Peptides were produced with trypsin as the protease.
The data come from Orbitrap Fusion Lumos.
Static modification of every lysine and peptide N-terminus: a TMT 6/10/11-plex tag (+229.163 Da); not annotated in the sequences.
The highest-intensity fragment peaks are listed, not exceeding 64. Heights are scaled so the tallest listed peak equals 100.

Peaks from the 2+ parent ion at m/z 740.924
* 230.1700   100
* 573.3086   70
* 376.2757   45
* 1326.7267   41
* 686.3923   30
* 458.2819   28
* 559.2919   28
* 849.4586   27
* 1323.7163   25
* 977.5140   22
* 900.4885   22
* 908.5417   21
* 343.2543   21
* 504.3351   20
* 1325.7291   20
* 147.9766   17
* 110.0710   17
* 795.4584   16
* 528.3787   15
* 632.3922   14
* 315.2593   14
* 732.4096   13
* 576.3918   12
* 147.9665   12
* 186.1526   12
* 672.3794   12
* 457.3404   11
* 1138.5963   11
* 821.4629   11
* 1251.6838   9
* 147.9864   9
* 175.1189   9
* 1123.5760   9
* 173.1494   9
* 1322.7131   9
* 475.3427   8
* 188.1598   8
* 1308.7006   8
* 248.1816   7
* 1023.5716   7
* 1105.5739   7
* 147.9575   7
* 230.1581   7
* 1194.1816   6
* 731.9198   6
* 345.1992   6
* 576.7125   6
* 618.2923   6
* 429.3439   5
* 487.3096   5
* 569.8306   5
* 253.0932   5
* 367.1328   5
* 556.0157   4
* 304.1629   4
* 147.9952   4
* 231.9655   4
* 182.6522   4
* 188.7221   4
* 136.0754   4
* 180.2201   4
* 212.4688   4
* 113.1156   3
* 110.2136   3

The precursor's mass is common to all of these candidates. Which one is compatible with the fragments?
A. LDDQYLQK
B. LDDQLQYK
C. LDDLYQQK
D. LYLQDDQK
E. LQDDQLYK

C (LDDLYQQK).

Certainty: high
What each peak is: 376.2757 [y1] | 504.3351 [y2] | 632.3922 [y3] | 795.4584 [y4] | 908.5417 [y5] | 1023.5716 [y6] | 1138.5963 [y7] | 343.2543 [b1] | 458.2819 [b2] | 573.3086 [b3] | 686.3923 [b4] | 849.4586 [b5] | 977.5140 [b6] | 1105.5739 [b7] | 487.3096 [y2-NH3] | 315.2593 [a1] | 821.4629 [a5] | 731.9198 [prec-H2O^2] | 732.4096 [prec-NH3^2] | 136.0754 [imm. Y] | 230.1700 [cleaved tag]